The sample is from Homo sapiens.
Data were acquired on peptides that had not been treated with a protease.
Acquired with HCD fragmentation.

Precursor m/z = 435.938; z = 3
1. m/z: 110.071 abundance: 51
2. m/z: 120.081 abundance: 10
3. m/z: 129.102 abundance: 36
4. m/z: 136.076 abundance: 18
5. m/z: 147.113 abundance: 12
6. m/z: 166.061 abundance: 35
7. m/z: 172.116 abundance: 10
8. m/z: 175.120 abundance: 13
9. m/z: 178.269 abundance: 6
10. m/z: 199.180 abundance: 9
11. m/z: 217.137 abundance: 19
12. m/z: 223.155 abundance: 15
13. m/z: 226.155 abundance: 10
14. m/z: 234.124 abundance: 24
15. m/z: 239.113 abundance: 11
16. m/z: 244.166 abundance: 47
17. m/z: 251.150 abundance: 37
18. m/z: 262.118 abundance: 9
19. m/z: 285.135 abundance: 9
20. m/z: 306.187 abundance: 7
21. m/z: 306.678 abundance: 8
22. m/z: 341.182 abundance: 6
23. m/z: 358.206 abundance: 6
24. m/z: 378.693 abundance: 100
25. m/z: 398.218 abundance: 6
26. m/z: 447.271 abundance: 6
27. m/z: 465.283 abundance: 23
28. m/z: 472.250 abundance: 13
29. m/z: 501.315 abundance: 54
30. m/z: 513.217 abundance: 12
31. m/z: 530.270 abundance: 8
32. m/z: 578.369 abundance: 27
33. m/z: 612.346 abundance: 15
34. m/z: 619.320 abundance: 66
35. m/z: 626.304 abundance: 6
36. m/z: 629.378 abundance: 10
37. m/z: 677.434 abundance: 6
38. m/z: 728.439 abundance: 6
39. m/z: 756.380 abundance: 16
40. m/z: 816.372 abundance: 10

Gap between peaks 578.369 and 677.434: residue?
The gap amounts to 99.065; the matching residue is valine (V) at residue mass 99.068.

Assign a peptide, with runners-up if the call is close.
{"HTILLVQPTKR": "confident, 99%"}

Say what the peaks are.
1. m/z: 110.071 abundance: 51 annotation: imm(H)
2. m/z: 120.081 abundance: 10 annotation: n/a
3. m/z: 129.102 abundance: 36 annotation: n/a
4. m/z: 136.076 abundance: 18 annotation: n/a
5. m/z: 147.113 abundance: 12 annotation: n/a
6. m/z: 166.061 abundance: 35 annotation: n/a
7. m/z: 172.116 abundance: 10 annotation: n/a
8. m/z: 175.120 abundance: 13 annotation: y1
9. m/z: 178.269 abundance: 6 annotation: n/a
10. m/z: 199.180 abundance: 9 annotation: n/a
11. m/z: 217.137 abundance: 19 annotation: n/a
12. m/z: 223.155 abundance: 15 annotation: n/a
13. m/z: 226.155 abundance: 10 annotation: n/a
14. m/z: 234.124 abundance: 24 annotation: n/a
15. m/z: 239.113 abundance: 11 annotation: b2
16. m/z: 244.166 abundance: 47 annotation: n/a
17. m/z: 251.150 abundance: 37 annotation: n/a
18. m/z: 262.118 abundance: 9 annotation: n/a
19. m/z: 285.135 abundance: 9 annotation: n/a
20. m/z: 306.187 abundance: 7 annotation: y5-H2O++
21. m/z: 306.678 abundance: 8 annotation: y5-NH3++
22. m/z: 341.182 abundance: 6 annotation: n/a
23. m/z: 358.206 abundance: 6 annotation: n/a
24. m/z: 378.693 abundance: 100 annotation: n/a
25. m/z: 398.218 abundance: 6 annotation: n/a
26. m/z: 447.271 abundance: 6 annotation: b4-H2O
27. m/z: 465.283 abundance: 23 annotation: b4
28. m/z: 472.250 abundance: 13 annotation: n/a
29. m/z: 501.315 abundance: 54 annotation: y4
30. m/z: 513.217 abundance: 12 annotation: n/a
31. m/z: 530.270 abundance: 8 annotation: n/a
32. m/z: 578.369 abundance: 27 annotation: b5
33. m/z: 612.346 abundance: 15 annotation: y5-NH3
34. m/z: 619.320 abundance: 66 annotation: n/a
35. m/z: 626.304 abundance: 6 annotation: n/a
36. m/z: 629.378 abundance: 10 annotation: y5
37. m/z: 677.434 abundance: 6 annotation: b6
38. m/z: 728.439 abundance: 6 annotation: y6
39. m/z: 756.380 abundance: 16 annotation: n/a
40. m/z: 816.372 abundance: 10 annotation: n/a

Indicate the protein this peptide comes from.
Enhancer of rudimentary homolog (ERH, P84090), residues 3 to 13.

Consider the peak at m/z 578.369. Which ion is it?
The signal at m/z 578.369 corresponds to b5, namely the first 5 residues (HTILL), charge 1+.

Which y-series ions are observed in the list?
y1, y4, y5 and y6.

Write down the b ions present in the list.
b2, b4, b5 and b6.